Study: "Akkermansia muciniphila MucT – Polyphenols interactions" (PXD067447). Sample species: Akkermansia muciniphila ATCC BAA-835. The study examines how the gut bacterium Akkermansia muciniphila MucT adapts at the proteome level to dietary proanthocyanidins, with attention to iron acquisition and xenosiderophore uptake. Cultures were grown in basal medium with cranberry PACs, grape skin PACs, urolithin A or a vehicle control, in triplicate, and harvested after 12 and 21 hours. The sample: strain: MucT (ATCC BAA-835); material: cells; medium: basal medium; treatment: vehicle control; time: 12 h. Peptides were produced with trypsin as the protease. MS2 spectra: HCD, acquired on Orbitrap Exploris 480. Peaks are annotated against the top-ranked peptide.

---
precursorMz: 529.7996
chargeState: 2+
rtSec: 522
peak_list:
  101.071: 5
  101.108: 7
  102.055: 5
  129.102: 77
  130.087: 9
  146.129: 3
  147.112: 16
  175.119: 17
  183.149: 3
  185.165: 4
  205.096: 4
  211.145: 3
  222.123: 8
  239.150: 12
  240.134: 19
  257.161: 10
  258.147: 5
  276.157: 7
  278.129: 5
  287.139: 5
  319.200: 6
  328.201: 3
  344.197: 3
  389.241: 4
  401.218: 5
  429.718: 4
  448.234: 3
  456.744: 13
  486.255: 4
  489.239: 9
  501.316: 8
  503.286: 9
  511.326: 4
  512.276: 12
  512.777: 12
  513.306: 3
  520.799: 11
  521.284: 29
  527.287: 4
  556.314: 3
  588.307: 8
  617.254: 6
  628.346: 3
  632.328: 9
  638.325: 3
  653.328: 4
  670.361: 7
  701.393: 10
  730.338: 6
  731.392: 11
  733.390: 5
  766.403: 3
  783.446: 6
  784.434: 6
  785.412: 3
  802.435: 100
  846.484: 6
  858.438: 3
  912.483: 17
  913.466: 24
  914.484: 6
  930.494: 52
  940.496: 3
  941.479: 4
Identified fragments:
147.11 y1
276.16 y2
389.24 y3
503.29 y4
632.33 y5
731.39 y6
802.44 y7
930.49 y8
257.16 b2
328.20 b3
556.31 b5
670.36 b6
783.45 b7
912.48 b8
456.74 b8++
129.10 y1-H2O
130.09 y1-NH3
258.15 y2-H2O
486.26 y4-NH3
784.43 y7-H2O
785.41 y7-NH3
913.47 y8-NH3
239.15 b2-H2O
240.13 b2-NH3
653.33 b6-NH3
766.40 b7-NH3
448.23 b8-NH3++
101.11 a1
520.80 parent-H2O++
521.28 parent-NH3++
101.07 imm(Q)
102.06 imm(E)
Hits:
1. KQAVENLEK (prob. 99%)
Modifications: none
Elemental formula: C45H79N13O16
Cleavages seen: 8 of 8
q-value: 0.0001
Protein match: Alpha-2-macroglobulin domain protein (Amuc_1565, B2ULJ9)